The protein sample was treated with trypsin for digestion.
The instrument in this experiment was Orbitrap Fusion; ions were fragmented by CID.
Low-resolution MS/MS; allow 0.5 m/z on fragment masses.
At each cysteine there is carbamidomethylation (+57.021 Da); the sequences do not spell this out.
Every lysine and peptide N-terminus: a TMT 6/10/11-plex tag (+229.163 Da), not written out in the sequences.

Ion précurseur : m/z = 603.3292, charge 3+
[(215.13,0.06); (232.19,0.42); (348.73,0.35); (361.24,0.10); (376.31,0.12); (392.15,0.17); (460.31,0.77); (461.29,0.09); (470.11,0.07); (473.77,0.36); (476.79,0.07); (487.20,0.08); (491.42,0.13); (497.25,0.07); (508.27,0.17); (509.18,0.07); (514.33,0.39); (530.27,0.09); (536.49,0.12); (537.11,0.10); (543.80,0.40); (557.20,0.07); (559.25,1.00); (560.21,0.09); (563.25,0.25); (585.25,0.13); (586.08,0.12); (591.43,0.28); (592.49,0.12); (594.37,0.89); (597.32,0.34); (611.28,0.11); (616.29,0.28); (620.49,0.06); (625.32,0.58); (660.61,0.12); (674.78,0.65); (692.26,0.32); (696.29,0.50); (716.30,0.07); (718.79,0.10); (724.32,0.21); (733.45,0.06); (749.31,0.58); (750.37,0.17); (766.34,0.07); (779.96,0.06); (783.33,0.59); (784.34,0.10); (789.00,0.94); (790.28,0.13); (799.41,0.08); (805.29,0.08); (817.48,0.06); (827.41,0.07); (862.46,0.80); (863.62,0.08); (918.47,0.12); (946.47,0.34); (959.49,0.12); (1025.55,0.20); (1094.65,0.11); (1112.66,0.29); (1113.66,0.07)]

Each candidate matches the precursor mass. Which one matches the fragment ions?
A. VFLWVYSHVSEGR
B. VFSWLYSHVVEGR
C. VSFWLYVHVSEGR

Option B. Matched ions (b and y): 6 for A, 22 for B and 14 for C.

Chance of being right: 0.99
Interpreted peaks:
215.13: y2-NH3
232.19: y2
348.73: y6 2+
361.24: y3
392.15: y7 2+
460.31: y4
461.29: y4 isotope
473.77: y8 2+
530.27: y9 2+
559.25: y5
560.21: y5 isotope
563.25: b3
597.32: prec-H2O 3+
616.29: b8-H2O 2+
625.32: b8 2+
674.78: b9 2+
696.29: y6
724.32: b10 2+
749.31: b4
750.37: b4 isotope
766.34: y7-NH3
779.96: b11-H2O 2+
783.33: y7
784.34: y7 isotope
789.00: b11 2+
817.48: b12 2+
862.46: b5
863.62: b5 isotope
946.47: y8
1025.55: b6
1112.66: b7
1113.66: b7 isotope